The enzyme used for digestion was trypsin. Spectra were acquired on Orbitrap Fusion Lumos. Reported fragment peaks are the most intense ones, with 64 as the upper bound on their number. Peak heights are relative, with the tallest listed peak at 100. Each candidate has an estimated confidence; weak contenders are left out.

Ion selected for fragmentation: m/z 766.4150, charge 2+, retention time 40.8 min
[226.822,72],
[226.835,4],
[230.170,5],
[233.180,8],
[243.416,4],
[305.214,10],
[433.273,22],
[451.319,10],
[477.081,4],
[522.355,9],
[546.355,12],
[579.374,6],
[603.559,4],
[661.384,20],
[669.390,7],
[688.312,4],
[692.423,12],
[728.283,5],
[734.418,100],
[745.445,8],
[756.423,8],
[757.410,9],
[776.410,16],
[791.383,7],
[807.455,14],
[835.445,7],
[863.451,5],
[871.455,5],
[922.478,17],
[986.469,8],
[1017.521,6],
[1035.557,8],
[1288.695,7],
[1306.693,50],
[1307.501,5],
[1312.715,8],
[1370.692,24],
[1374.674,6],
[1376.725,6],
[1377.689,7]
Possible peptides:
1. [TMTpro]-QIN[Deamidated]DSM[Oxidation]AK[TMTpro] - 99%
Modified residues: a TMTpro tag on the N-terminus, deamidation on N3, oxidation on M6 and a TMTpro tag on K8; Formula: C52[13C]14H112N12[15N]4O22S; Mass error: -3.6 ppm; Matched intensity: 53%; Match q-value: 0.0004
Annotation:
| m/z | ion |
|---|---|
| 305.214 | tag ion |
| 433.273 | b1 |
| 451.319 | y1 |
| 522.355 | y2 |
| 546.355 | b2 |
| 661.384 | b3 |
| 669.390 | y3 |
| 692.423 | y4-CH4SO |
| 734.418 | parent-CH4SO++ |
| 756.423 | y4 |
| 757.410 | parent-H2O++ |
| 776.410 | b4 |
| 807.455 | y5-CH4SO |
| 871.455 | y5 |
| 922.478 | y6-CH4SO |
| 986.469 | y6 |
| 1017.521 | b7-CH4SO |
| 1035.557 | y7-CH4SO |